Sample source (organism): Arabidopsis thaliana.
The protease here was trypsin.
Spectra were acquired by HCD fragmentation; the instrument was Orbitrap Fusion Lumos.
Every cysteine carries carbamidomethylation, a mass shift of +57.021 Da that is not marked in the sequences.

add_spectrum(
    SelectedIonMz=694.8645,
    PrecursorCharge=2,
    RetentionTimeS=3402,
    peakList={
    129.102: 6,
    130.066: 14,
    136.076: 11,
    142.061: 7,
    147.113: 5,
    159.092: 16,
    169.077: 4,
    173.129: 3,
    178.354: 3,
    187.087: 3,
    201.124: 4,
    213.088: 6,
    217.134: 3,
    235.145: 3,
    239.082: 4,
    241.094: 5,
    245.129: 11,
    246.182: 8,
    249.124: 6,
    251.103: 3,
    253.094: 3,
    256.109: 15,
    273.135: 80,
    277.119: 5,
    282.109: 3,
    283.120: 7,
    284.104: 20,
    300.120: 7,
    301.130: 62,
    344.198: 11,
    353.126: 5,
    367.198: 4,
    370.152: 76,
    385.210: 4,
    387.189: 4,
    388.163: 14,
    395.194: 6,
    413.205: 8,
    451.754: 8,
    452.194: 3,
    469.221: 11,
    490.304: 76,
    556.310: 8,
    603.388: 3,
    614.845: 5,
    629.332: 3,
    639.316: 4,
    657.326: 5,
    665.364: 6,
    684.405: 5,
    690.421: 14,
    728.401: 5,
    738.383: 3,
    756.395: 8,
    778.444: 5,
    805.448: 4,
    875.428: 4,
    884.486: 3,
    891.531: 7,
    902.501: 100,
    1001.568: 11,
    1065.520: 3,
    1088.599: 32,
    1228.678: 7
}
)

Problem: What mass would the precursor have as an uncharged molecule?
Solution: Result 1387.714 Da; calc: (m/z − 1.00728) × 2.

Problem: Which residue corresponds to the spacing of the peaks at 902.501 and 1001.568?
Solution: The gap comes to 99.067. The residue that fits is valine (V), residue mass 99.068.

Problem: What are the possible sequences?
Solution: {"NWSVPDSLPFVK": "99%"}

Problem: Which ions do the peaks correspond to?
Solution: y1-H2O = 129.102, y1 = 147.113, immonium W = 159.092, int SL-CO = 173.129, int SL = 201.124, int PD = 213.088, int PF-CO = 217.134, int PF = 245.129, y2 = 246.182, a2 = 273.135, int PDS-H2O = 282.109, b2-H2O = 283.120, b2-NH3 = 284.104, int PDS = 300.120, b2 = 301.130, int PFV = 344.198, b3-H2O = 370.152, b3 = 388.163, int PDSL = 413.205, y8++ = 451.754, b4-H2O = 469.221, y4 = 490.304, y5 = 603.388, y11-NH3++ = 629.332, int PDSLPF = 657.326, y6 = 690.421, y7 = 805.448, y8-H2O = 884.486, y8 = 902.501, y9 = 1001.568, y10 = 1088.599

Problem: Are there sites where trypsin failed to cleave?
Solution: Missed sites: 0.

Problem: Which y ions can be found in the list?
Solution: y1, y2, y4, y5, y6, y7, y8, y9 and y10.